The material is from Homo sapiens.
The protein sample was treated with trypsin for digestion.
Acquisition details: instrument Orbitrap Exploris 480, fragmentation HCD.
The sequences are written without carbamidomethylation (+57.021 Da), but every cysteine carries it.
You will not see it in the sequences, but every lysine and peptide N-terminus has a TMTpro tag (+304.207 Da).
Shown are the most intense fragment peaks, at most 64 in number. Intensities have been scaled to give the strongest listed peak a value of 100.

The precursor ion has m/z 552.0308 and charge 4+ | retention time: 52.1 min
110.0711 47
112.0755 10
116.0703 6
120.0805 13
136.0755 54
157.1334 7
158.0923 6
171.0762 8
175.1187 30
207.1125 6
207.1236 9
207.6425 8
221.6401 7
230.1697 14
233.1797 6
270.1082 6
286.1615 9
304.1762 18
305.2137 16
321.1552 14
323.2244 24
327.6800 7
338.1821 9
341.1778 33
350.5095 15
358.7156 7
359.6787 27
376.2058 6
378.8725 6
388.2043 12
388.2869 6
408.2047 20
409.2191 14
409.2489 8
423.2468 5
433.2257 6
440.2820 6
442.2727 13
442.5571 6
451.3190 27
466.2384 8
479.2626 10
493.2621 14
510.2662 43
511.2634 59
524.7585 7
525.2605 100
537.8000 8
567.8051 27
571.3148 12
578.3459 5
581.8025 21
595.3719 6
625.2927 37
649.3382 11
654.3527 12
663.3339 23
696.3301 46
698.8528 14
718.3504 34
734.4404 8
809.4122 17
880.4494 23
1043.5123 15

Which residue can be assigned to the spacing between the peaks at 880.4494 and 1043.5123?
The difference is 163.0629, which corresponds to tyrosine (Y), residue mass 163.0633.

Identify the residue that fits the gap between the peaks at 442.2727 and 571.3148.
With a residue mass of 129.0426, glutamate (E) matches the gap of 129.0421.

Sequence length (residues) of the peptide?
Peptide length = 16 residues.

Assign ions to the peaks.
ion	m/z
b6 2+	525.2605
internal PHIY	511.2634
Y immonium	136.0755
H immonium	110.0711
y6	696.3301
y4	510.2662
y5	625.2927
b3	718.3504
y1	175.1187
b3 2+	359.6787
b8 2+	663.3339
y8	880.4494
b7 2+	581.8025
b4 2+	408.2047
y7	809.4122
tag ion	305.2137
y9	1043.5123
b6 3+	350.5095
y2-NH3	321.1552
b9 2+	698.8528
y3	409.2191
b1	442.2727
b3-CH4SO	654.3527
b2	571.3148
b7 3+	388.2043
b2 2+	286.1615
y2	338.1821
b9 3+	466.2384
b1 2+	221.6401
y1-NH3	158.0923
b8 3+	442.5571

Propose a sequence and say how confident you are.
* HEM(ox)PPHIYAIADTAYR, firm